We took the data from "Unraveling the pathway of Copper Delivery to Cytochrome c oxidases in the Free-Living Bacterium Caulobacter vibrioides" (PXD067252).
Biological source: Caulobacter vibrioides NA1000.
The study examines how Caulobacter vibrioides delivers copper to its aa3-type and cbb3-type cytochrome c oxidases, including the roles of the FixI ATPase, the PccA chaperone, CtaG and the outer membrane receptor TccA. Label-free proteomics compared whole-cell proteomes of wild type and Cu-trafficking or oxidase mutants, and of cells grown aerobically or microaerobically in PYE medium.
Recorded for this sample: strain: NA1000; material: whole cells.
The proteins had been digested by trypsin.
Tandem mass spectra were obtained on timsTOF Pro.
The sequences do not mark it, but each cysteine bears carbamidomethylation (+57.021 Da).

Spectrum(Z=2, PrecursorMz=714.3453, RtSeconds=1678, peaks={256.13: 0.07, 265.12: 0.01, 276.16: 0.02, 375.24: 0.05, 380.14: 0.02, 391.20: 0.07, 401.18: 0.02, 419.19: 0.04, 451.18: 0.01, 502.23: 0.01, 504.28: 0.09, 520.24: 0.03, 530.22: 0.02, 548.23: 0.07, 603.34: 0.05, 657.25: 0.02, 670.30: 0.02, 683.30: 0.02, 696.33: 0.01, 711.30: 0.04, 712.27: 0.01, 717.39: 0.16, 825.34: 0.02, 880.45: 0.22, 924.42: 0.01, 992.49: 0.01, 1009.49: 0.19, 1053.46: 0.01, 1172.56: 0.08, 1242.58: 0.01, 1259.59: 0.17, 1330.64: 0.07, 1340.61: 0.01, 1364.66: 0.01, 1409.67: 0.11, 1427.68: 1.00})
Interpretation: PASYEYNVEVTR (99%)
Monoisotopic mass: 1426.6729 Da | Cleavages seen: 10 of 11 | Source protein: Fructose-1,6-bisphosphate aldolase (CCNA_03360, A0A0H3CBD8) | Location: 115-126 | Species: Caulobacter vibrioides | Stretches of unproven order: T11-R12
Ion assignments: 256.13 b3 | 276.16 y2 | 375.24 y3 | 380.14 SYE internal | 391.20 a4 | 401.18 b4-H2O | 419.19 b4 | 504.28 y4 | 520.24 a5 | 530.22 b5-H2O | 548.23 b5 | 603.34 y5 | 683.30 a6 | 711.30 b6 | 717.39 y6 | 825.34 b7 | 880.45 y7 | 924.42 b8 | 992.49 y8-NH3 | 1009.49 y8 | 1053.46 b9 | 1172.56 y9 | 1242.58 y10-NH3 | 1259.59 y10 | 1330.64 y11 | 1427.68 parent